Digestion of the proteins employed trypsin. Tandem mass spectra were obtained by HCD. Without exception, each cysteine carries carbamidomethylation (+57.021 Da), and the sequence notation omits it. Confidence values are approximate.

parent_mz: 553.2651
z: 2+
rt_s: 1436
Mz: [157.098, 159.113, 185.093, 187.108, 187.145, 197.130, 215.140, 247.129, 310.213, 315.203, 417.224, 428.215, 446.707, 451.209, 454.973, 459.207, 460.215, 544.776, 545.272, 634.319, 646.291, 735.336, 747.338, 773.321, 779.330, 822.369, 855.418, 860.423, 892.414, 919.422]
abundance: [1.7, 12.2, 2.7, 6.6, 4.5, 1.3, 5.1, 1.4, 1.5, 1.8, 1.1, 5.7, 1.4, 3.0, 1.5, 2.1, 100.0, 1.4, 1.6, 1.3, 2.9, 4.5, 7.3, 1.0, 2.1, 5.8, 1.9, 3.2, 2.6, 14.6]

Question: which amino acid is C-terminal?
Lysine [K].

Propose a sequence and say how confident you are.
SVPSGSEM(+15.99)PAK (firm)

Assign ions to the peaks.
157.10 → int(PS-CO)
159.11 → a2
185.09 → int(PS)
187.11 → b2
197.13 → int(VP)
315.20 → y3
428.22 → b5
451.21 → y9-H2O 2+
460.22 → y9 2+
735.34 → y7
773.32 → b8-H2O
822.37 → y8
855.42 → y9-CH4SO
919.42 → y9